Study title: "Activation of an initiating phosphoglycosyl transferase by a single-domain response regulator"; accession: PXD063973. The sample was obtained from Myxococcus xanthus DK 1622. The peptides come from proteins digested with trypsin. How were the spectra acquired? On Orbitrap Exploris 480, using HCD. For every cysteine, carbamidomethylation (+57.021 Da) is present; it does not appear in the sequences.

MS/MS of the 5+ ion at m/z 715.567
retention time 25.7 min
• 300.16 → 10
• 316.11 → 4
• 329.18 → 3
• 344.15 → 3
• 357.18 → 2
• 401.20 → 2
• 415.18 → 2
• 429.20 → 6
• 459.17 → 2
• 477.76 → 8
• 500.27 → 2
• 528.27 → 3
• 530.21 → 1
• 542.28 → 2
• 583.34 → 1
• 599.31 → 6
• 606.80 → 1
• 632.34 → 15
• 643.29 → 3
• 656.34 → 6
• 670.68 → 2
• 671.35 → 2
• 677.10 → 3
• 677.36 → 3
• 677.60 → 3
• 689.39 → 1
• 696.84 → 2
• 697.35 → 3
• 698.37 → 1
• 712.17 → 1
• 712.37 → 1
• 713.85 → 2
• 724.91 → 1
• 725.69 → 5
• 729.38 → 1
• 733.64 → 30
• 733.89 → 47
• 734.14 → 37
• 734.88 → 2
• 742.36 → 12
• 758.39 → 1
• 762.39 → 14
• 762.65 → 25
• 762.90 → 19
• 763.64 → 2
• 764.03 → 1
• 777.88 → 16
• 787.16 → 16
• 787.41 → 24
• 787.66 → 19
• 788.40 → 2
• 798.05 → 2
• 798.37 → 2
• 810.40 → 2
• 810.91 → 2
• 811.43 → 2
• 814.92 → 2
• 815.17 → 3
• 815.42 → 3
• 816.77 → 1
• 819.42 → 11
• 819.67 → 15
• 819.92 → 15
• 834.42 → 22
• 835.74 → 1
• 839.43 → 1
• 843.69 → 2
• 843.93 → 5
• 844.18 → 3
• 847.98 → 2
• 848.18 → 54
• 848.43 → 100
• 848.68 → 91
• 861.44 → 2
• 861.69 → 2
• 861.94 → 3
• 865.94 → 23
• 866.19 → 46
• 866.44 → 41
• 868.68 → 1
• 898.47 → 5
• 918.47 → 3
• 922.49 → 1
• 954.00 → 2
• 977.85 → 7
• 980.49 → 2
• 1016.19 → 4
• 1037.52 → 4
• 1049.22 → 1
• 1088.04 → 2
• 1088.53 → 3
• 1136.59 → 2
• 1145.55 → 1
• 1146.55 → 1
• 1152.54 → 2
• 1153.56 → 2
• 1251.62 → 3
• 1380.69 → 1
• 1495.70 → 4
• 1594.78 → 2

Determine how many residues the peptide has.
33 residues long.

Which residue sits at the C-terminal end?
Arginine, symbol R.

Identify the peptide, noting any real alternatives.
LADEVDPETRPVLEDVKLAGDVEETRPGAPAER - 99%

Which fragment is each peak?
b3 300.16, a4 401.20, b4 429.20, y9++ 477.76, a5 500.27, b5 528.27, y10++ 542.28, y17+++ 599.31, y11++ 606.80, y18+++ 632.34, b6 643.29, y12++ 656.34, y19+++ 670.68, p-NH3^5 712.17, p-NH3^5 iso1 712.37, y13++ 713.85, y14++ 742.36, y15++ 777.88, y23+++ 816.77, y16++ 834.42, y17++ 898.47, b17++ 954.00, y27+++ 977.85, y28+++ 1016.19